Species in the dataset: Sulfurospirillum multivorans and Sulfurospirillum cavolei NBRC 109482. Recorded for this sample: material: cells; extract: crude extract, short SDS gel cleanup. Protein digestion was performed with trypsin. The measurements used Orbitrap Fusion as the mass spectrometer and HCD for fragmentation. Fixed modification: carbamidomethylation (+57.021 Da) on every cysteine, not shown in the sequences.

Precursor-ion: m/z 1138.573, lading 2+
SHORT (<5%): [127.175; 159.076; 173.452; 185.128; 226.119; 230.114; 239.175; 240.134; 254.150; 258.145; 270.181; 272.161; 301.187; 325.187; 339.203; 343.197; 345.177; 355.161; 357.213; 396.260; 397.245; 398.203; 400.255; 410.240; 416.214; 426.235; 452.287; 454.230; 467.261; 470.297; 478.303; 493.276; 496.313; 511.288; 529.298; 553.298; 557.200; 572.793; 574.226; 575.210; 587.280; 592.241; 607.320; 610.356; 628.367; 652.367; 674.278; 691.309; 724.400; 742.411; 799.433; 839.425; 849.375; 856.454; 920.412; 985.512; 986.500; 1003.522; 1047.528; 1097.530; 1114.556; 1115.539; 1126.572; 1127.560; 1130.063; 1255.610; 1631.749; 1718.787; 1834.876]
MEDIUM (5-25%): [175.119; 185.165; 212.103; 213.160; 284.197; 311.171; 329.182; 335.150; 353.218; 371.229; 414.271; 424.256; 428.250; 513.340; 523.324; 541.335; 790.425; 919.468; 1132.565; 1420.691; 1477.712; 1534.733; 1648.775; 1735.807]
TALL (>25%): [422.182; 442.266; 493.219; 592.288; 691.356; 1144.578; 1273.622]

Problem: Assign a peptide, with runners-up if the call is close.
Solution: VIASAVSNGGFEPQEVVVASCR (confident)

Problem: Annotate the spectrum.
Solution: 175.119 (y1) | 335.150 (y2) | 422.182 (y3) | 493.219 (y4) | 592.288 (y5) | 691.356 (y6) | 790.425 (y7) | 919.468 (y8) | 1047.528 (y9) | 1144.578 (y10) | 1273.622 (y11) | 1420.691 (y12) | 1477.712 (y13) | 1534.733 (y14) | 1648.775 (y15) | 1735.807 (y16) | 1834.876 (y17) | 213.160 (b2) | 284.197 (b3) | 371.229 (b4) | 442.266 (b5) | 541.335 (b6) | 628.367 (b7) | 742.411 (b8) | 799.433 (b9) | 856.454 (b10) | 1003.522 (b11) | 1132.565 (b12) | 1126.572 (y10-H2O) | 1127.560 (y10-NH3) | 1255.610 (y11-H2O) | 1631.749 (y15-NH3) | 1718.787 (y16-NH3) | 353.218 (b4-H2O) | 424.256 (b5-H2O) | 523.324 (b6-H2O) | 610.356 (b7-H2O) | 724.400 (b8-H2O) | 839.425 (b10-NH3) | 985.512 (b11-H2O) | 986.500 (b11-NH3) | 1114.556 (b12-H2O) | 1115.539 (b12-NH3) | 185.165 (a2) | 414.271 (a5) | 513.340 (a6) | 1130.063 (precursor-NH3 2+) | 159.076 (internal AS) | 185.128 (internal IA) | 212.103 (internal ASA-H2O) | 226.119 (internal PQ) | 230.114 (internal ASA) | 240.134 (internal SAV-H2O) | 254.150 (internal IAS-H2O) | 258.145 (internal SAV) | 270.181 (internal VVA) | 272.161 (internal IAS) | 329.182 (internal ASAV) | 343.197 (internal IASA) | 345.177 (internal SAVS) | 355.161 (internal EPQ) | 357.213 (internal VVAS) | 454.230 (internal PQEV) | 553.298 (internal PQEVV) | 652.367 (internal PQEVVV)

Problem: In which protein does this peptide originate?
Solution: Large ribosomal subunit protein uL22 (rplV, A0AA86AN90, Sulfurospirillum multivorans), residues 49 to 70.

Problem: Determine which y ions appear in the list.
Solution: y1, y2, y3, y4, y5, y6, y7, y8, y9, y10, y11, y12, y13, y14, y15, y16 and y17.

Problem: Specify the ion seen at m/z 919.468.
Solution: You are looking at y8 at m/z 919.468, which corresponds to the last 8 residues (EVVVASCR), charge 1+.